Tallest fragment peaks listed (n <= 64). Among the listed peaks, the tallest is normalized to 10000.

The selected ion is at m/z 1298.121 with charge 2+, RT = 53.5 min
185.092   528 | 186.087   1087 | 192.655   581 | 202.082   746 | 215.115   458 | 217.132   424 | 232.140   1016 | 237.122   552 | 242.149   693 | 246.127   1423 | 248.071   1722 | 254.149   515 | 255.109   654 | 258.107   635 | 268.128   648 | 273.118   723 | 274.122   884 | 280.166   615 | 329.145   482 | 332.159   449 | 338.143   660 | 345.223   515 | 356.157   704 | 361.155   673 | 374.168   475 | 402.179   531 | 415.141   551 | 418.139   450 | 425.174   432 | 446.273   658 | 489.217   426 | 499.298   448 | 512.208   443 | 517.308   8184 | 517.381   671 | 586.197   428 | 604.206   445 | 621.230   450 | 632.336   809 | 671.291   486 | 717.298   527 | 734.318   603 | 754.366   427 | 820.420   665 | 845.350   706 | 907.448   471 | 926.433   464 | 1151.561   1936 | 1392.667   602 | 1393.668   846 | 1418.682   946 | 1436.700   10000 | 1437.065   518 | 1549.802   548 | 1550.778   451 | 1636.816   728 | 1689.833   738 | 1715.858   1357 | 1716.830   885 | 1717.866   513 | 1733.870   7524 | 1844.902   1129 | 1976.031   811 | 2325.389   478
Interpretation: ANSTSC(cam)IQPSIPSTPFSSTDATLGR (secure)
Monoisotopic mass: 2594.2282 Da | Share of listed intensity explained: 77% | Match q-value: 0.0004 | Observed mass: 2594.227 Da
Ion assignments:
185.092   528 = int PS | 186.087   1087 = b2 | 192.655   581 = none | 202.082   746 = int NS | 215.115   458 = y2-NH3 | 217.132   424 = none | 232.140   1016 = y2 | 237.122   552 = none | 242.149   693 = int IQ | 246.127   1423 = int C(cam)I-CO | 248.071   1722 = int SC(cam) | 254.149   515 = none | 255.109   654 = b3-H2O | 258.107   635 = none | 268.128   648 = none | 273.118   723 = b3 | 274.122   884 = int C(cam)I | 280.166   615 = none | 329.145   482 = none | 332.159   449 = int PFS | 338.143   660 = none | 345.223   515 = y3 | 356.157   704 = b4-H2O | 361.155   673 = int SC(cam)I | 374.168   475 = b4 | 402.179   531 = int C(cam)IQ | 415.141   551 = none | 418.139   450 = none | 425.174   432 = none | 446.273   658 = y4 | 489.217   426 = none | 499.298   448 = y5-H2O | 512.208   443 = none | 517.308   8184 = y5 | 517.381   671 = none | 586.197   428 = none | 604.206   445 = b6-NH3 | 621.230   450 = b6 | 632.336   809 = y6 | 671.291   486 = none | 717.298   527 = none | 734.318   603 = b7 | 754.366   427 = none | 820.420   665 = y8 | 845.350   706 = b8-NH3 | 907.448   471 = y9 | 926.433   464 = none | 1151.561   1936 = y11 | 1392.667   602 = none | 1393.668   846 = none | 1418.682   946 = y14-H2O | 1436.700   10000 = y14 | 1437.065   518 = none | 1549.802   548 = y15 | 1550.778   451 = none | 1636.816   728 = y16 | 1689.833   738 = none | 1715.858   1357 = y17-H2O | 1716.830   885 = y17-NH3 | 1717.866   513 = none | 1733.870   7524 = y17 | 1844.902   1129 = y18-NH3 | 1976.031   811 = none | 2325.389   478 = none

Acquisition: Cleaved with trypsin. Fragmentation used: HCD.